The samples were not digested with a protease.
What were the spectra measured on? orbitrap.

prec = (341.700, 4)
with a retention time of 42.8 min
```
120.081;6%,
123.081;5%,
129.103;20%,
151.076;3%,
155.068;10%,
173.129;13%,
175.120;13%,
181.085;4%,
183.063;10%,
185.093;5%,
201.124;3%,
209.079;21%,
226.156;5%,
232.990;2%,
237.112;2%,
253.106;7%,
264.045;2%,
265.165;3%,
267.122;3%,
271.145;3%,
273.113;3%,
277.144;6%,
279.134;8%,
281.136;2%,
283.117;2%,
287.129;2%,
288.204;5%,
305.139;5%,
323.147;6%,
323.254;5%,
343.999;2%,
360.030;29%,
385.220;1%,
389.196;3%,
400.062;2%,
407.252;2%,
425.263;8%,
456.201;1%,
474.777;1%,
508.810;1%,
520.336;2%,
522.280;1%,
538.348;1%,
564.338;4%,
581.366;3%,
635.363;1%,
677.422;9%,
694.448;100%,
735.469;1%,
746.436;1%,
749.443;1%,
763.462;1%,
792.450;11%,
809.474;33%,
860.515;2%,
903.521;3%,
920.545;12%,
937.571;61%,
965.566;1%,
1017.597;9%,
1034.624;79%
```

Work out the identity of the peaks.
[(694.448, "y(5)"), (1034.624, "y(8)"), (937.571, "y(7)"), (809.474, "y(6)"), (173.129, "internal TV-CO"), (175.120, "y(1)"), (920.545, "y(7)-NH3"), (792.450, "y(6)-NH3"), (1017.597, "y(8)-NH3"), (677.422, "y(5)-NH3"), (425.263, "y(3)"), (226.156, "internal PK"), (288.204, "y(2)"), (564.338, "y(4)-NH3"), (581.366, "y(4)"), (201.124, "internal TV"), (520.336, "internal LRHL"), (407.252, "y(3)-H2O"), (522.280, "internal DLRH"), (508.810, "y(8)-H2O^2+"), (385.220, "internal DLR")]

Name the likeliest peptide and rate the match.
ETVPKDLRHLR
Posterior probability: 0.99

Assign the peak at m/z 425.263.
m/z 425.263, ion y(3), the last 3 residues (HLR), charge 1+.

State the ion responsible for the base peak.
At m/z 694.448 the ion is y(5), which denotes the last 5 residues (LRHLR), charge 1+.

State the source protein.
Transcription elongation factor SPT4 (SUPT4H1, P63272), residues 4 to 14.